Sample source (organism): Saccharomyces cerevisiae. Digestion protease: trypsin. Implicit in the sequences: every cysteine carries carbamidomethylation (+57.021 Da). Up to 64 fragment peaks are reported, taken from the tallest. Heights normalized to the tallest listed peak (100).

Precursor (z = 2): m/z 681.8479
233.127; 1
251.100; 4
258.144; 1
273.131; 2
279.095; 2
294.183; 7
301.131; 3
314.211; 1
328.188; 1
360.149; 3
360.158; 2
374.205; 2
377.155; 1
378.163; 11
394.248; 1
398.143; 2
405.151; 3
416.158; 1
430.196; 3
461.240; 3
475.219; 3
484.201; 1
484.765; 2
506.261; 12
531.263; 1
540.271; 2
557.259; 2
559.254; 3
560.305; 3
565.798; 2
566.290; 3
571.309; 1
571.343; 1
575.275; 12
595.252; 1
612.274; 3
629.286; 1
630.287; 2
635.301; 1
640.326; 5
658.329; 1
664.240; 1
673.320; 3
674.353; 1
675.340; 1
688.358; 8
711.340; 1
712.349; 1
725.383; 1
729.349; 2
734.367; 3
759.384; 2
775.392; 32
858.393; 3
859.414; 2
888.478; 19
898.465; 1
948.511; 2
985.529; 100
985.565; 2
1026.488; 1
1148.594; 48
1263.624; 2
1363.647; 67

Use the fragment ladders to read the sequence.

The precursor ion at m/z 681.8479 carries charge 2+, so its neutral mass is 1361.681 Da.

y ladder (C-terminus first), start = water + proton (19.018):
y(n) 461.240: +442.222 = an unread stretch
y(n) 575.275: +114.035 = N
y(n) 688.358: +113.083 = L/I
y(n) 775.392: +87.034 = S
y(n) 888.478: +113.086 = L/I
y(n) 985.529: +97.051 = P
y(n) 1148.594: +163.065 = Y
y(n) 1263.624: +115.030 = D
From the final y ion to the full peptide (MH+): 99.06 = V

b ions in order from the N-terminus, measured from a proton (1.007):
b(n) 378.163: +377.156 = an unread stretch
b(n) 475.219: +97.056 = P
b(n) 675.340: +200.121 = perhaps L/I + S, or T + V (order unknown)

Sequence with mass gaps: VDYPLSLN[gap 442.222]. Leu and Ile weigh the same, so both are written L.

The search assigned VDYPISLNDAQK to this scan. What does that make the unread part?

442.222 Da is DAQK, whose residues add up to 442.218.
The whole peptide comes to 1361.683 Da, against 1361.681 measured.

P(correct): 0.99
Peak assignments: 985.529: y9 | 1148.594: y10 | 775.392: y7 | 888.478: y8 | 575.275: y5 | 378.163: b3 | 688.358: y6 | 640.326: int. PISLND | 251.100: int. DY-28 | 475.219: b4 | 461.240: y4 | 566.290: y10-17(2+) | 430.196: int. SLND | 360.158: b3-18 | 279.095: int. DY | 565.798: y10-18(2+) | 374.205: int. YPI | 1263.624: y11 | 557.259: y5-18 | 675.340: b6 | 258.144: y2-17